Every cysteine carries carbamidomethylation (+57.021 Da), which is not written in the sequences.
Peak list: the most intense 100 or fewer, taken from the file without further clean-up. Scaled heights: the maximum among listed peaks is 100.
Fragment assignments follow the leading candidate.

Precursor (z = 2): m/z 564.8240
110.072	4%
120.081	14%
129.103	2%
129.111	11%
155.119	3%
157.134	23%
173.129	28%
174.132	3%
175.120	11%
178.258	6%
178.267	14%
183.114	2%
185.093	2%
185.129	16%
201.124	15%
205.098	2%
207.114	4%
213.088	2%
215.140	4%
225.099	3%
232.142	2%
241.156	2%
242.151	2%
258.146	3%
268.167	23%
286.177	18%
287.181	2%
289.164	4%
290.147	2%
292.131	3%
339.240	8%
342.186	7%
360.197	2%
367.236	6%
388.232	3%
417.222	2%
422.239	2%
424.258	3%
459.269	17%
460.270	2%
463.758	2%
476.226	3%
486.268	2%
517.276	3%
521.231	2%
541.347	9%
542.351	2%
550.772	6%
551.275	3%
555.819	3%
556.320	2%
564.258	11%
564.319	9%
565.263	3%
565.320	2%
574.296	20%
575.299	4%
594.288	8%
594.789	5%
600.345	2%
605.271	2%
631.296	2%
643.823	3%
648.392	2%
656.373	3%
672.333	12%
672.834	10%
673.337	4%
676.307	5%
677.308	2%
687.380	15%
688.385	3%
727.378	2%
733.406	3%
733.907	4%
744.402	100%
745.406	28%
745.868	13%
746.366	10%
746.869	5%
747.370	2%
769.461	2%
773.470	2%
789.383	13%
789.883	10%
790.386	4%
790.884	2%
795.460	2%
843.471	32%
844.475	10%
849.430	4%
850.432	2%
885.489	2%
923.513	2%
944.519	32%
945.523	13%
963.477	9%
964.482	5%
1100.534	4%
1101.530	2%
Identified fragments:
y1 +R 175.120
y2 +N 289.164
y3 +V 388.232
y4 +A 459.269
y5 +D 574.296
y6 +L 687.380
y7 +G 744.402
y8 +V 843.471
y8++ 422.239
y9 +T 944.519
b2 +AL 185.129
b3 +T 286.177
y7-NH3 727.378
y9-H2O++ 463.758
b3-H2O 268.167
b4-H2O 367.236
b5-H2O 424.258
a2 157.134
parent-H2O++ 555.819
internal TV-CO 173.129
internal TV-H2O 183.114
internal TV 201.124
internal LT 215.140
internal TVG 258.146
internal TV-CO isotope 174.132
b3 isotope 287.181
y4 isotope 460.270
parent-H2O++ isotope 556.320
y5 isotope 575.299
y6 isotope 688.385
y7 isotope 745.406
y8 isotope 844.475
y9 isotope 945.523
Proposed peptide: ALTVGLDAVNR, high
Chemical formula: C48H85N15O16
Calculated monoisotopic mass: 1127.6299 Da
Precursor error: +3.2 ppm
Source protein: Hypothetical conserved protein (RHE_CH02340, Q2K7R6)
Taxon: Rhizobium etli
Measured neutral mass: 1127.633 Da

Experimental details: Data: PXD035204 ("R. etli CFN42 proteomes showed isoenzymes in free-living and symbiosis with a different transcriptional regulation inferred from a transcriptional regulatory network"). The origin of the sample is Rhizobium etli CFN 42. Experimental condition: strain: CFN42; material: bacteroids from root nodules; setting: symbiosis with Phaseolus vulgaris; time: 18 days post-inoculation. Enzyme used for proteolysis: trypsin. Fragmentation was carried out by HCD, with LTQ as the instrument.